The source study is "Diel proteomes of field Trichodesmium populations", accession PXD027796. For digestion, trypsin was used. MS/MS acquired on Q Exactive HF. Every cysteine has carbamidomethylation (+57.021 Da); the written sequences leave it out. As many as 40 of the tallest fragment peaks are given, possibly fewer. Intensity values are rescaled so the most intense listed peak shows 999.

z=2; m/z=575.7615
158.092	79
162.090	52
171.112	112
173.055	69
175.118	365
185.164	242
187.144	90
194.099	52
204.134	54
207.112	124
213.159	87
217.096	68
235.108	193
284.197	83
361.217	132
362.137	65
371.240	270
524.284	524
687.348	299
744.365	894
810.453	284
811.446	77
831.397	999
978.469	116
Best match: GDFSGYYSVR (99%)
Elemental formula: C52H71N13O17
Calculated mass: 1149.5091 Da
Error: -0.6 ppm
Bond coverage: 7 of 9
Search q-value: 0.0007
Order not fixed by the main ion series: G1-D2, S8-V9
Fragment ions: y1-NH3 158.092; b2 173.055; y1 175.118; int. FS-CO 207.112; int. FS-H2O 217.096; int. FS 235.108; y3 361.217; y4 524.284; y5 687.348; y6 744.365; y7 831.397; y8 978.469